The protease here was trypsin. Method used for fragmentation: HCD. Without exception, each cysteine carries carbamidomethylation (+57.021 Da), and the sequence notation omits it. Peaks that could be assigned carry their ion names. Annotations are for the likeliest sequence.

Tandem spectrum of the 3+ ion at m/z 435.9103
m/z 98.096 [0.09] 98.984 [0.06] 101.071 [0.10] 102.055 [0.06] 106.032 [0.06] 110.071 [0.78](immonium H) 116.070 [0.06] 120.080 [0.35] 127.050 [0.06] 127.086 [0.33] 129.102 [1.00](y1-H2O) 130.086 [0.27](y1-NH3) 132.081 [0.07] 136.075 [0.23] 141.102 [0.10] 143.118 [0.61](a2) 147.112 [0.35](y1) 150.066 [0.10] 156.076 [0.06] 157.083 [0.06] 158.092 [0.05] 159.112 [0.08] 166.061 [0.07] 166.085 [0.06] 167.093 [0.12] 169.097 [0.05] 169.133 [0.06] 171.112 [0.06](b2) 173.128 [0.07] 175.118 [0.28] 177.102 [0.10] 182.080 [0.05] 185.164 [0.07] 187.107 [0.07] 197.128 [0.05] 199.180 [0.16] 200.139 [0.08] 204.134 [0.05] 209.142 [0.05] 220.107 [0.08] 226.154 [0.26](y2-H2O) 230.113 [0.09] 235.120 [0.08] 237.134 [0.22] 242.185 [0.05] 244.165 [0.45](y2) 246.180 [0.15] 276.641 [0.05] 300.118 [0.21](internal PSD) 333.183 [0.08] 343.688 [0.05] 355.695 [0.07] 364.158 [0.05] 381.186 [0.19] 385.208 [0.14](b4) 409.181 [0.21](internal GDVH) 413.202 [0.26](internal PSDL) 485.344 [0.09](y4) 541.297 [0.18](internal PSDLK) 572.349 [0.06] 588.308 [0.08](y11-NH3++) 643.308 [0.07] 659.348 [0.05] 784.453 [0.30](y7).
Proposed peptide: IGDVHPSDLKPK (very high, 99%)
Modifications: none | Elemental formula: C58H96N16O18 | Calculated mass: 1304.7089 Da | Mass error: +0.2 ppm | Share of listed intensity explained: 53% | Bond coverage: 6 of 11 | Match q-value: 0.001 | Stretches of unproven order: I1-G2, D3-V4, P6-D8, L9-K10